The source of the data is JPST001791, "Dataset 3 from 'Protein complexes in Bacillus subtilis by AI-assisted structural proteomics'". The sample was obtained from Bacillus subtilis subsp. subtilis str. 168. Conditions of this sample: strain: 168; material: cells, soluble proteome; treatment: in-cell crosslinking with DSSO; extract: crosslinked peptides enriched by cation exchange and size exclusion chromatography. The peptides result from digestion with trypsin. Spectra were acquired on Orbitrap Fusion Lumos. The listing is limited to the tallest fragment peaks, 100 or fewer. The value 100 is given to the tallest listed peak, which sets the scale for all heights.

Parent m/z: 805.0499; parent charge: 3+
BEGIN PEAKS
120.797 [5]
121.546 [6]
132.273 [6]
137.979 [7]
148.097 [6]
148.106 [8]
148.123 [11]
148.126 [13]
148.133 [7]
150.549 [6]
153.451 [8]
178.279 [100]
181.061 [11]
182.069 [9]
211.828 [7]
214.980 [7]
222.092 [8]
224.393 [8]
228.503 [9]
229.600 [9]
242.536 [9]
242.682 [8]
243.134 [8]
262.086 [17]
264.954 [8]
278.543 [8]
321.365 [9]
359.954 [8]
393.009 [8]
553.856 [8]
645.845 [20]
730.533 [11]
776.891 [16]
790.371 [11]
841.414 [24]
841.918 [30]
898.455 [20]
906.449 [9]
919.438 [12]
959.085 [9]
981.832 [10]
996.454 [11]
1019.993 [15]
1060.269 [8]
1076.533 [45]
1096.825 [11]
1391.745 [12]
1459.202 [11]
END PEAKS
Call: NM[Oxidation]LDELEFDPERLNYIETR
Confidence: fairly confident, 90%
Not ruled out: none
PTMs: oxidation on M2 | Precursor mass error: +0.5 ppm | Matched intensity: 29% | Bond coverage: 5 of 18 | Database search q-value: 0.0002 | From protein: DNA repair protein RecN (recN, P17894) | Location: 287-305 | Organism: Bacillus subtilis
Ions assigned: 645.85 = y10^2+; 776.89 = y12^2+; 841.41 = y13^2+; 1019.99 = y16^2+; 1076.53 = y17^2+; 262.09 = b2; 996.45 = b16-NH3^2+; 841.92 = y13^2+ iso1